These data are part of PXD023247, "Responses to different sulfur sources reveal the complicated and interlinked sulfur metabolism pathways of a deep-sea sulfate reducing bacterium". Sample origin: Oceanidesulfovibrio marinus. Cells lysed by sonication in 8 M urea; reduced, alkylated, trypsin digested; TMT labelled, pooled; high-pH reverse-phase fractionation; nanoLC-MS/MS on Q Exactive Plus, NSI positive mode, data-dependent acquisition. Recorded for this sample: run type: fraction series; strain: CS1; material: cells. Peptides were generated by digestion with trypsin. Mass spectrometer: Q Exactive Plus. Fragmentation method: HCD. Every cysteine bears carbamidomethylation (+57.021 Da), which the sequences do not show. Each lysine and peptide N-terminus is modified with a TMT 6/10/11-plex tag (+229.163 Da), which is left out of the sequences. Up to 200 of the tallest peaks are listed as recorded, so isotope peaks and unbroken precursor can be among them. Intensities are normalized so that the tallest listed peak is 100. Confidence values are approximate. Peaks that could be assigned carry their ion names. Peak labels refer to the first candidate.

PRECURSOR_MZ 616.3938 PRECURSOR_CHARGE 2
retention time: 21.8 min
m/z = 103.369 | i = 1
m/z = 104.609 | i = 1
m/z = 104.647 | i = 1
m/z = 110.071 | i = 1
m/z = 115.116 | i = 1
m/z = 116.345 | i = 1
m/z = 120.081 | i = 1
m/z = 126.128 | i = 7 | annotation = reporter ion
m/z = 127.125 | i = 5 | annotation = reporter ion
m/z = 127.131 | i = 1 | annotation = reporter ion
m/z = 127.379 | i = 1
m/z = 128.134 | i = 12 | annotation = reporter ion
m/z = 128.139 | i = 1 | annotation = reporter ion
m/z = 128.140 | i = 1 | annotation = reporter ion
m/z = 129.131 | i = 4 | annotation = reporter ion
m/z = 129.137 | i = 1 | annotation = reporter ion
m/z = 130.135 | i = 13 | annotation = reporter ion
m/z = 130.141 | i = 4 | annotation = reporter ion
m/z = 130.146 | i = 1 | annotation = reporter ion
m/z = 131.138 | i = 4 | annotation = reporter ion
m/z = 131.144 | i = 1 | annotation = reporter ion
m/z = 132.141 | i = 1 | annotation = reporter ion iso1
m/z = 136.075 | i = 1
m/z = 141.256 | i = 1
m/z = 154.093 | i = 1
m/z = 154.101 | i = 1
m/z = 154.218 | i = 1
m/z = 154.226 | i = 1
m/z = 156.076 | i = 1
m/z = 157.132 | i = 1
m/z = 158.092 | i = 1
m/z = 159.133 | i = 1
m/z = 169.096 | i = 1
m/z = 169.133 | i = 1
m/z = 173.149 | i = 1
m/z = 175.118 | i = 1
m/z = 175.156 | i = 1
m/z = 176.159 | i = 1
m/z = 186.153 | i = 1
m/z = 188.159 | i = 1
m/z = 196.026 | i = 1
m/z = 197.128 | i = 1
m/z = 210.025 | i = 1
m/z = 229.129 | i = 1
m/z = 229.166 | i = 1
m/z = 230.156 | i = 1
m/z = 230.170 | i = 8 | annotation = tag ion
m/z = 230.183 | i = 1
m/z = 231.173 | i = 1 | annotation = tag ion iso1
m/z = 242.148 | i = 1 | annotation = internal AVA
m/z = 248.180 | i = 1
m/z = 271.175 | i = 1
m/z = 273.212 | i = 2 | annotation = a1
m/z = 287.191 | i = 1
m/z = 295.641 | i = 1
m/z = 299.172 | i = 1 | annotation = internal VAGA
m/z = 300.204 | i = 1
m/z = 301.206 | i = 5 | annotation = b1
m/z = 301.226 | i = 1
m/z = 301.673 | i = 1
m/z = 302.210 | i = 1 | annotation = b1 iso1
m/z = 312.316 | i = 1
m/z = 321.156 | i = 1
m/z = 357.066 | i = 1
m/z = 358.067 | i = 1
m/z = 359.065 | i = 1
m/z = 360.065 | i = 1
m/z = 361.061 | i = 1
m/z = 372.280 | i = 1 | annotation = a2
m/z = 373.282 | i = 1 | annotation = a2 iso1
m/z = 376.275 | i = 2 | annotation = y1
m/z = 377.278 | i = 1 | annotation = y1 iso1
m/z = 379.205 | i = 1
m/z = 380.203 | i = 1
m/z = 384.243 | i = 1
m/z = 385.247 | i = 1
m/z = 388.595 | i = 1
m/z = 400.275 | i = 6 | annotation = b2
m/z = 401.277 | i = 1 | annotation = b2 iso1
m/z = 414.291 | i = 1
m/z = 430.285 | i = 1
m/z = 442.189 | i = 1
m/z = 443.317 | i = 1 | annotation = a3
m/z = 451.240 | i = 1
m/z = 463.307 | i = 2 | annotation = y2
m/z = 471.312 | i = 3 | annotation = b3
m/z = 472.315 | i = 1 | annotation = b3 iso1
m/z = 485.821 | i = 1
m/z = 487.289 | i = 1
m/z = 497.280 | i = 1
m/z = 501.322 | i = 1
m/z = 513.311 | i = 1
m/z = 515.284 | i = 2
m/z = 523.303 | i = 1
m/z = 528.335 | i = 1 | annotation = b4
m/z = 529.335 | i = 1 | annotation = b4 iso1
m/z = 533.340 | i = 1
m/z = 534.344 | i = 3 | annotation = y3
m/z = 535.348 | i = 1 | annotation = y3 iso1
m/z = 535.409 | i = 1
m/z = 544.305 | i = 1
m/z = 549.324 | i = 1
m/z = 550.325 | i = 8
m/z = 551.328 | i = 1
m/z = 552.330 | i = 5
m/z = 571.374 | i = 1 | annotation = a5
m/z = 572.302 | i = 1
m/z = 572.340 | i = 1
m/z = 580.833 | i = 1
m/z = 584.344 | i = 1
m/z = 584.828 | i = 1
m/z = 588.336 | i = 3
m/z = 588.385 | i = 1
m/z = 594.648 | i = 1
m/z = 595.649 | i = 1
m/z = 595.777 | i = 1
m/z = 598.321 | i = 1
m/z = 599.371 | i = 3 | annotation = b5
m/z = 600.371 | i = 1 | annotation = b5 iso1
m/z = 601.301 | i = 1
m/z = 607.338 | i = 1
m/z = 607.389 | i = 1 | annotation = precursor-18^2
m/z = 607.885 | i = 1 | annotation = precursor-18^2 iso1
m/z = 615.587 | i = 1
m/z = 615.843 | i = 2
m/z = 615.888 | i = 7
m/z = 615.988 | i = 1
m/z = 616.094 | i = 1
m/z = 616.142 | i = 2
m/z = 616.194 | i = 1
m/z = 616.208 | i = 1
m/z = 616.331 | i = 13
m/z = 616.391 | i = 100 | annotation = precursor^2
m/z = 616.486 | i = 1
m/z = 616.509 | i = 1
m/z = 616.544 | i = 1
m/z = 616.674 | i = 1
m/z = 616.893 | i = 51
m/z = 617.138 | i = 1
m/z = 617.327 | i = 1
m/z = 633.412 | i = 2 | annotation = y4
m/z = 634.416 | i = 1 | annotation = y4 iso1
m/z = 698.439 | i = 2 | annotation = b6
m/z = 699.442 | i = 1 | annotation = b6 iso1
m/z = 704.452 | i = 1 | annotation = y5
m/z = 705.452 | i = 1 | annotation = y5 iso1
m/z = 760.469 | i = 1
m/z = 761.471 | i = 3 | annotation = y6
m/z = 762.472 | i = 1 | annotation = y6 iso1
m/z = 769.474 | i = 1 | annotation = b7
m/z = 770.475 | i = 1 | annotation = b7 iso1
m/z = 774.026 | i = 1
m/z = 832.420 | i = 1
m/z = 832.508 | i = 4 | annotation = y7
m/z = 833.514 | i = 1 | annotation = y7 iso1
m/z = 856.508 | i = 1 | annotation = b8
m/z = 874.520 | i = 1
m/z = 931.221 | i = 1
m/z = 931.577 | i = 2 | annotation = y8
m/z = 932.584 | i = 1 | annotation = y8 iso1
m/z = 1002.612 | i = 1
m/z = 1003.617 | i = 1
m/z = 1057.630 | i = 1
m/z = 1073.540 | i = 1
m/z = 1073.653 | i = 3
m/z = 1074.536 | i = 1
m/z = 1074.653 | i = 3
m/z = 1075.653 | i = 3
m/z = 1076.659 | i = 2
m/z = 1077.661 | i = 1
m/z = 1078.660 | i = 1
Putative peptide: AVAGAVASK, 99%
Formula: C49[13C]8H100N12[15N]2O15
Precursor neutral mass: 1230.773 Da
Order taken from the database: none